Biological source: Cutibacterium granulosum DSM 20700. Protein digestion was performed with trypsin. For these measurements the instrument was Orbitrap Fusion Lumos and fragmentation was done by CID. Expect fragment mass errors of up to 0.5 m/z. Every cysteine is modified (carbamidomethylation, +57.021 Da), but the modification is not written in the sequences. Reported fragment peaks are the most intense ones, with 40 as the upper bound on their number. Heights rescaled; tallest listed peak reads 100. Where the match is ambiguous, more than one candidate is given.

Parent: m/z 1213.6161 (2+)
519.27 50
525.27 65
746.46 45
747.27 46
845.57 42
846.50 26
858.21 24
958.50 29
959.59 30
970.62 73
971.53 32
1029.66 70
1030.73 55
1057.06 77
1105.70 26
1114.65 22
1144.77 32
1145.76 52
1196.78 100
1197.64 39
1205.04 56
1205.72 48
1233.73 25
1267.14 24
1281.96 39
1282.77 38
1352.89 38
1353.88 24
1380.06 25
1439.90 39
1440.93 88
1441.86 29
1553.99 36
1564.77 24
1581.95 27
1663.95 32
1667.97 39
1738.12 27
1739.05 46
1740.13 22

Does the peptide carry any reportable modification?
No modification to report.

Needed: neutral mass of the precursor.
Mass (neutral) 2425.218 Da, computed as (m/z − 1.00728) × 2.

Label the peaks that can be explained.
519.27,y(5)
746.46,y(7) +QV
845.57,y(8) +V
958.50,y(9) +L
1029.66,y(10) +A
1144.77,y(11) +D
1281.96,y(12) +H
1352.89,y(13) +A
1439.90,y(14) +S
1738.12,y(17) +ANL
1057.06,y(20)^2+ +NLF
1145.76,b(11)
1581.95,b(15)
525.27,b(5)-17
970.62,b(9)-17
1564.77,b(15)-17
959.59,a(9)
1205.04,prec-18^2+
971.53,b(9)-17 M+1
1030.73,y(10) M+1
1353.88,y(13) M+1

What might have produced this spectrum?
1. QADNLFANLSAHDALVQVSGSLR - 90%

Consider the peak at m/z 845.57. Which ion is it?
m/z 845.57 = y(8); the last 8 residues (VQVSGSLR), charge 1+.

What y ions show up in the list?
y5, y7, y8, y9, y10, y11, y12, y13, y14, y17 and y20.